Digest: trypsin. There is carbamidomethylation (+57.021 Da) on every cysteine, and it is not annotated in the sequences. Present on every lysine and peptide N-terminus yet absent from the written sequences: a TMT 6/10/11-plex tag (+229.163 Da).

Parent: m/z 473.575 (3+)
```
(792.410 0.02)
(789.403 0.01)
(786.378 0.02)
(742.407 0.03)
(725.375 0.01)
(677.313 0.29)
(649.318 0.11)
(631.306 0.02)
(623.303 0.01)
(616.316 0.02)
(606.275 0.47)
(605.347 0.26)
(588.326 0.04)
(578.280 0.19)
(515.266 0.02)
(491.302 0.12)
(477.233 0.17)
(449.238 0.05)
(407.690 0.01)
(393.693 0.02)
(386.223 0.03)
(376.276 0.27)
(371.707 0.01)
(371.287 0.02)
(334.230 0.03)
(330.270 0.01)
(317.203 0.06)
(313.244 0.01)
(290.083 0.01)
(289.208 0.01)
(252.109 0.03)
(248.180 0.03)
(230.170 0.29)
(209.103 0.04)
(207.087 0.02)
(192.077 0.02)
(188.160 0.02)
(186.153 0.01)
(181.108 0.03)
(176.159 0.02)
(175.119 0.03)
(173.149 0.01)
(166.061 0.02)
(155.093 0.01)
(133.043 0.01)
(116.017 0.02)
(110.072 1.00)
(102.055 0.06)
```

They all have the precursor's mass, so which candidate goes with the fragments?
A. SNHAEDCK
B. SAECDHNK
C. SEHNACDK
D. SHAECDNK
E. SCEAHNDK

Final answer: E, SCEAHNDK.

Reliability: confident, 99%
Assignments:
102.055 imm(E)
110.072 imm(H)
133.043 imm(C(cam))
181.108 int(AH-CO)
209.103 int(AH)
230.170 whole tag
252.109 int(HN)
289.208 a1
290.083 int(CE)
317.203 b1
371.707 y4++
376.276 y1
407.690 b5++
449.238 a2
477.233 b2
491.302 y2
578.280 a3
588.326 y3-NH3
605.347 y3
606.275 b3
649.318 a4
677.313 b4
725.375 y4-NH3
742.407 y4